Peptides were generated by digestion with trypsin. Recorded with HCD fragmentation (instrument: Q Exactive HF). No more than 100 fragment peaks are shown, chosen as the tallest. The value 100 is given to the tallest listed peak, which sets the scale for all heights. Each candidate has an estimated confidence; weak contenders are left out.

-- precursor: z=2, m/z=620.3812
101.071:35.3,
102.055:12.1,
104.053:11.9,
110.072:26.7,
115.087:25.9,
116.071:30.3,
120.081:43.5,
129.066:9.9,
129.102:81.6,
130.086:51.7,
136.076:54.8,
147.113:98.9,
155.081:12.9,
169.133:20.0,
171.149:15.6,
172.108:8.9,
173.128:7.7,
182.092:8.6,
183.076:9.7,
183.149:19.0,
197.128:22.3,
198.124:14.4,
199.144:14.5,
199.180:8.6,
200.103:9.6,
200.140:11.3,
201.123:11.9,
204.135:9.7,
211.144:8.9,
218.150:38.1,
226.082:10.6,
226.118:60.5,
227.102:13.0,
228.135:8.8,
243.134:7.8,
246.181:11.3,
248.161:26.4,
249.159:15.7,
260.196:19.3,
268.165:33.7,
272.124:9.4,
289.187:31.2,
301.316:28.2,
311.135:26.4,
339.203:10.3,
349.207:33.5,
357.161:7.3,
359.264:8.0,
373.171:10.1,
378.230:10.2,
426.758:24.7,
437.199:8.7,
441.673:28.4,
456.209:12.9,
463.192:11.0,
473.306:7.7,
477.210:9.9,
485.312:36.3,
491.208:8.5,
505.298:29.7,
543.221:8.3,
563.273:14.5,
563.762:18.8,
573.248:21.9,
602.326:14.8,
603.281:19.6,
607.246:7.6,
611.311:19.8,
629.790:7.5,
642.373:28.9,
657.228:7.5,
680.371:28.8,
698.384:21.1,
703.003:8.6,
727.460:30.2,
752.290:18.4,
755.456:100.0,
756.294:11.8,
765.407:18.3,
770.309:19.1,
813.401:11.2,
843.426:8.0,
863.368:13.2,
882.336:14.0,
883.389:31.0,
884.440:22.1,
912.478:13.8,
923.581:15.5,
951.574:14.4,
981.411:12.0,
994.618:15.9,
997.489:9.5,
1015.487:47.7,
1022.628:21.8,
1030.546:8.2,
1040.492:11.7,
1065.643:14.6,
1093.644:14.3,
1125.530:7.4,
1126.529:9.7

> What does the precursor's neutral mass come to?
1238.748 Da = 2 × (m/z − 1.00728).

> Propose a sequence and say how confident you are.
FRGAPIIPVAAK
P(correct): 0.98

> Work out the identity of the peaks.
755.456 (b7) | 147.113 (y1) | 129.102 (y1-H2O) | 226.118 (int GAP) | 130.086 (y1-NH3) | 120.081 (immonium F) | 218.150 (y2) | 485.312 (y5) | 268.165 (int PVA) | 289.187 (y3) | 727.460 (a7) | 642.373 (b6) | 426.758 (b8²⁺) | 1022.628 (b10) | 994.618 (a10) | 923.581 (a9) | 951.574 (b9) | 1093.644 (b11) | 201.123 (y2-NH3) | 200.140 (y2-H2O) | 339.203 (int GAPI) | 378.230 (b7²⁺)

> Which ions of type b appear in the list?
b6, b7, b8, b9, b10 and b11.

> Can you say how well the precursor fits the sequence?
Referenced to the computed m/z of 620.3822, the error is -1.7 ppm.